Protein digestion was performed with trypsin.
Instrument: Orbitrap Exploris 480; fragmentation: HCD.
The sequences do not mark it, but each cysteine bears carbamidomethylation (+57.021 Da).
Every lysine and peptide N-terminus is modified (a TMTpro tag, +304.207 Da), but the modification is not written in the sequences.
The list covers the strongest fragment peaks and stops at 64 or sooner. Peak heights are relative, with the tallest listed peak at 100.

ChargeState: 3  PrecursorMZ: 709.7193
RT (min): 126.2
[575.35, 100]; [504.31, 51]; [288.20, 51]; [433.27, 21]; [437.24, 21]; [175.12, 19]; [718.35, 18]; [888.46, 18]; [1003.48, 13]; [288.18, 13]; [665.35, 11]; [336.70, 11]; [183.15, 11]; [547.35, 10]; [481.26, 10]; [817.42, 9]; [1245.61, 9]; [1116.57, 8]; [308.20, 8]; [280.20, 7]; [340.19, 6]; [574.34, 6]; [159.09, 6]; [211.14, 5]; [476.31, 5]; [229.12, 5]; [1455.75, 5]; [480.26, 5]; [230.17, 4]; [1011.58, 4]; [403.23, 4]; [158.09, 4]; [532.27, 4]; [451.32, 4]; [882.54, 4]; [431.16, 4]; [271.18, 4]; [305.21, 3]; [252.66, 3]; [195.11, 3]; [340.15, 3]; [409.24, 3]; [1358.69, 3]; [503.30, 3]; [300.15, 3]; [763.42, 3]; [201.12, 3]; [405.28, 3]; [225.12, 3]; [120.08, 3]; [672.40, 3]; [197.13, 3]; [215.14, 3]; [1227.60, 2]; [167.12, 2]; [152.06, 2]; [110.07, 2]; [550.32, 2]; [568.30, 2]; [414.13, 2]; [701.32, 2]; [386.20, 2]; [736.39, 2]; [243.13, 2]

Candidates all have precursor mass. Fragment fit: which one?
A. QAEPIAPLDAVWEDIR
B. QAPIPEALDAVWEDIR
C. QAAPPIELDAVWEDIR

Select C (QAAPPIELDAVWEDIR).

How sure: 99%
Identified fragments: 575.35 b3; 504.31 b2; 288.20 y2; 433.27 b1; 437.24 int PPIE; 175.12 y1; 718.35 y5; 888.46 y7; 1003.48 y8; 665.35 int PPIELD; 183.15 int PI-CO; 547.35 a3; 817.42 y6; 1245.61 y10; 1116.57 y9; 308.20 int PPI; 340.19 int PIE; 159.09 immonium W; 211.14 int PI; 476.31 a2; 229.12 int LD; 1455.75 y12; 1011.58 b7; 403.23 y3; 158.09 y1-NH3; 532.27 y4; 882.54 b6; 431.16 int WED; 271.18 y2-NH3; 305.21 whole tag; 195.11 int PP; 1358.69 y11; 300.15 int LDA; 201.12 int LD-CO; 405.28 a1; 225.12 int IE-H2O; 672.40 b4; 215.14 int IE-CO; 1227.60 y10-H2O; 167.12 int PP-CO; 550.32 int PPIEL; 568.30 int PIELD; 701.32 y5-NH3; 386.20 y3-NH3; 243.13 int IE